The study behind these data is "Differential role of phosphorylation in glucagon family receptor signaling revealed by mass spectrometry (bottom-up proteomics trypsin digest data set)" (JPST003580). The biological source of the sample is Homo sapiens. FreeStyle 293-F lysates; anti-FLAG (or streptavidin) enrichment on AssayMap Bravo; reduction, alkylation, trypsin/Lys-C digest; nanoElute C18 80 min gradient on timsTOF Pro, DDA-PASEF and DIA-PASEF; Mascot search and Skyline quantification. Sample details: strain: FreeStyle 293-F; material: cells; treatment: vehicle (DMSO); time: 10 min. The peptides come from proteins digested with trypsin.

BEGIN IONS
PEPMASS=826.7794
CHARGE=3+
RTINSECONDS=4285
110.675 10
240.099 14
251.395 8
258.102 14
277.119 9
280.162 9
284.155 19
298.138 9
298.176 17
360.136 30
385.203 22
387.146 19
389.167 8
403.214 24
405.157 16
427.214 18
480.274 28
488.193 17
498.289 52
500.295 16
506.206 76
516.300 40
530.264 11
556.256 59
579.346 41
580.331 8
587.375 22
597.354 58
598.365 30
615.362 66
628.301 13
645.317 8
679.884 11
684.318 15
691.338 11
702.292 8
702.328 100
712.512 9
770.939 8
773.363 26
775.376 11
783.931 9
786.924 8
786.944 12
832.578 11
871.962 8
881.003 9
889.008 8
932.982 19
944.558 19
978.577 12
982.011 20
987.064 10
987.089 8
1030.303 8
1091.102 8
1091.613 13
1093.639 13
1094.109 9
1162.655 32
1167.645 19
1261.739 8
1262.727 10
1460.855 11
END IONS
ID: STLTLVPLLGVHEVVFAPVTEEQ
Chance of being right: 0.90
Mods: none; Share of listed intensity explained: 60%; Cleavages seen: 7 of 22; Observed mass: 2477.316 Da
Ions assigned:
258.102  y2-H2O
280.162  int. PVT-H2O
284.155  b3-H2O
298.176  int. PVT
360.136  int. TEE
385.203  b4-H2O
387.146  y3-H2O
403.214  b4
405.157  y3
427.214  int. PVTE
488.193  y4-H2O
498.289  b5-H2O
506.206  y4
516.300  b5
556.256  int. PVTEE
587.375  a6
597.354  b6-H2O
615.362  b6
684.318  y6-H2O
702.328  y6
770.939  b15-H2O^2
773.363  y7
889.008  b17^2
982.011  y18^2
987.089  b19^2